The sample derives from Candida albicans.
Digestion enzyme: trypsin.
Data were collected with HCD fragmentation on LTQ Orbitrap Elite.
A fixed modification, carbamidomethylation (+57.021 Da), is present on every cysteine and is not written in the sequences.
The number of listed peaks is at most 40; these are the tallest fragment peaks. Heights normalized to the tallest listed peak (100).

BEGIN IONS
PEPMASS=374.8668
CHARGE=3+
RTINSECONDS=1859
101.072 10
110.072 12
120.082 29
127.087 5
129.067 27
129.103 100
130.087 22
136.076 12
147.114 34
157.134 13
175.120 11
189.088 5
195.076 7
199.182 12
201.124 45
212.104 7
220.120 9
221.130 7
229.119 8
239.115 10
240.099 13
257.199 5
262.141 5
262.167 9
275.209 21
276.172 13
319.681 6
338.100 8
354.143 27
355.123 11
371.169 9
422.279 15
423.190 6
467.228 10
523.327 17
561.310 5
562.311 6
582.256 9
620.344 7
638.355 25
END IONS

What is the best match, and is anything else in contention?
1) QQDIDTFKK [99%]

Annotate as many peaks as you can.
m/z 129.10: y1-H2O
m/z 201.12: internal-DI-CO
m/z 147.11: y1
m/z 120.08: immonium F
m/z 354.14: b3-H2O
m/z 638.36: y5
m/z 130.09: y1-NH3
m/z 275.21: y2
m/z 523.33: y4
m/z 422.28: y3
m/z 240.10: b2-NH3
m/z 276.17: internal-FK
m/z 355.12: b3-NH3
m/z 467.23: b4-H2O
m/z 239.12: b2-H2O
m/z 101.07: a1
m/z 582.26: b5-H2O
m/z 262.17: y4++
m/z 229.12: internal-DI
m/z 620.34: y5-H2O
m/z 319.68: y5++
m/z 257.20: y2-H2O

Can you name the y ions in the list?
y1, y2, y3, y4 and y5.

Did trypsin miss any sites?
The chain stayed uncut after K8, which makes 1.

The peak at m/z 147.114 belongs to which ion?
Peak m/z 147.114 -> y1: the last residue (K), charge 1+.